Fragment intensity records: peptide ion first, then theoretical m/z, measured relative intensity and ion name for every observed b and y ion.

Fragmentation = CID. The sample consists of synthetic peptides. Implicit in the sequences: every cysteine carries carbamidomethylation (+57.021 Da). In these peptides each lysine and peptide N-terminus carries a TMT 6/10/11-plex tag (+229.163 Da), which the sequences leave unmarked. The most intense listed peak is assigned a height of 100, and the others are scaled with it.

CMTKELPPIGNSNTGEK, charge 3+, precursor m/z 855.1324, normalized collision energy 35
- peak 376.276 12 y1
- peak 390.201 4 b1
- peak 489.756 1 y7²⁺
- peak 490.277 9 b4²⁺
- peak 505.318 3 y2
- peak 521.241 3 b2
- peak 554.798 84 b5²⁺
- peak 562.340 13 y3
- peak 611.340 100 b6²⁺
- peak 622.289 3 b3
- peak 623.335 8 y10²⁺
- peak 659.867 41 b7²⁺
- peak 663.387 29 y4
- peak 671.862 92 y11²⁺
- peak 708.393 7 b8²⁺
- peak 728.404 3 y12²⁺
- peak 764.935 28 b9²⁺
- peak 777.430 12 y5
- peak 792.925 2 y13²⁺
- peak 793.446 12 b10²⁺
- peak 864.462 10 y6
- peak 893.983 9 b12²⁺
- peak 951.005 8 b13²⁺
- peak 971.554 4 y14²⁺
- peak 978.505 12 y7
- peak 979.547 10 b4
- peak 1001.529 7 b14²⁺
- peak 1022.078 3 y15²⁺
- peak 1030.039 2 b15²⁺
- peak 1035.527 36 y8
- peak 1087.598 7 y16²⁺
- peak 1094.561 13 b16²⁺
- peak 1108.589 22 b5
- peak 1148.611 6 y9
- peak 1221.674 72 b6
- peak 1245.664 22 y10
- peak 1318.726 1 b7
- peak 1342.716 60 y11
- peak 1455.800 5 y12
- peak 1528.863 1 b9
- peak 1585.885 1 b10

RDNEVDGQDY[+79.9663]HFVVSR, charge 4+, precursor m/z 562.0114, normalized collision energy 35
- peak 175.119 2 y1
- peak 230.648 1 y4²⁺
- peak 251.153 5 b2²⁺
- peak 262.151 5 y2
- peak 308.174 2 b3²⁺
- peak 361.219 14 y3
- peak 372.711 14 y6²⁺
- peak 422.230 4 b5²⁺
- peak 460.288 32 y4
- peak 479.743 77 b6²⁺
- peak 494.226 63 y7²⁺
- peak 501.298 3 b2
- peak 508.254 3 b7²⁺
- peak 544.235 4 y13³⁺
- peak 546.896 38 b11³⁺
- peak 551.740 3 y8²⁺
- peak 572.283 8 b8²⁺
- peak 595.919 29 b12³⁺
- peak 607.356 45 y5
- peak 615.341 1 b3
- peak 620.591 15 y15³⁺
- peak 629.797 100 b9²⁺
- peak 644.280 15 y10²⁺
- peak 661.965 5 b14³⁺
- peak 690.976 3 b15³⁺
- peak 701.793 9 y11²⁺
- peak 744.384 7 b4
- peak 751.327 28 y12²⁺
- peak 819.841 9 b11²⁺
- peak 872.870 2 y14²⁺
- peak 958.479 2 b6

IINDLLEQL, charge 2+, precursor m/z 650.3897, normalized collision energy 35
- peak 260.160 19 y2
- peak 343.254 2 b1
- peak 389.203 12 y3
- peak 456.338 46 b2
- peak 502.287 7 y4
- peak 570.381 3 b3
- peak 615.371 2 y5
- peak 685.408 6 b4
- peak 730.398 1 y6
- peak 798.492 47 b5
- peak 844.441 2 y7
- peak 911.576 100 b6
- peak 957.525 1 y8
- peak 1040.619 61 b7
- peak 1168.677 2 b8

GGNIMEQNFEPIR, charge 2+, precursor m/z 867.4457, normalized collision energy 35
- peak 287.192 4 b1
- peak 288.203 1 y2
- peak 344.213 6 b2
- peak 385.256 55 y3
- peak 458.256 40 b3
- peak 514.298 7 y4
- peak 571.340 43 b4
- peak 638.821 1 y10²⁺
- peak 661.367 12 y5
- peak 702.381 46 b5
- peak 775.410 17 y6
- peak 831.423 69 b6
- peak 903.468 52 y7
- peak 959.482 27 b7
- peak 1032.511 28 y8
- peak 1073.525 31 b8
- peak 1163.551 47 y9
- peak 1220.593 25 b9
- peak 1276.635 15 y10
- peak 1349.636 100 b10
- peak 1390.678 7 y11
- peak 1446.688 3 b11
- peak 1447.700 12 y12
- peak 1559.773 18 b12

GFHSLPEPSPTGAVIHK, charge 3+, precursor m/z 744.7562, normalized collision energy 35
- peak 257.171 7 y2²⁺
- peak 286.163 2 b3²⁺
- peak 287.192 2 b1
- peak 313.713 6 y3²⁺
- peak 329.679 5 b4²⁺
- peak 363.247 5 y4²⁺
- peak 376.276 37 y1
- peak 386.221 7 b5²⁺
- peak 398.766 5 y5²⁺
- peak 427.276 6 y6²⁺
- peak 434.260 11 b2
- peak 477.800 2 y7²⁺
- peak 499.269 15 b7²⁺
- peak 513.335 94 y2
- peak 526.327 36 y8²⁺
- peak 547.795 2 b8²⁺
- peak 569.843 6 y9²⁺
- peak 571.319 17 b3
- peak 591.311 14 b9²⁺
- peak 618.369 75 y10²⁺
- peak 626.419 81 y3
- peak 658.351 33 b4
- peak 682.890 2 y11²⁺
- peak 690.361 8 b11²⁺
- peak 718.872 14 b12²⁺
- peak 725.487 30 y4
- peak 731.417 62 y12²⁺
- peak 754.391 69 b13²⁺
- peak 771.435 93 b5
- peak 787.959 9 y13²⁺
- peak 796.524 9 y5
- peak 803.925 100 b14²⁺
- peak 831.475 7 y14²⁺
- peak 853.546 16 y6
- peak 860.467 52 b15²⁺
- peak 868.488 2 b6
- peak 900.004 4 y15²⁺
- peak 928.996 24 b16²⁺
- peak 954.593 7 y7
- peak 973.539 2 y16²⁺
- peak 997.530 84 b7
- peak 1051.646 26 y8
- peak 1138.678 5 y9
- peak 1181.615 12 b9
- peak 1235.731 15 y10
- peak 1461.826 2 y12
- peak 1507.774 2 b13
- peak 1606.843 2 b14
- peak 1719.927 1 b15

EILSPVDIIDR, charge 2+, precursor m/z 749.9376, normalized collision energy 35
- peak 290.146 1 y2
- peak 359.213 29 b1
- peak 403.230 3 y3
- peak 457.751 2 y8²⁺
- peak 472.297 29 b2
- peak 516.314 100 y4
- peak 570.835 1 y10²⁺
- peak 585.381 31 b3
- peak 631.341 3 y5
- peak 672.413 39 b4
- peak 730.409 2 y6
- peak 827.462 22 y7
- peak 868.534 7 b6
- peak 914.494 24 y8
- peak 983.561 82 b7
- peak 1027.578 28 y9
- peak 1096.645 10 b8
- peak 1140.662 17 y10
- peak 1209.729 5 b9
- peak 1324.756 32 b10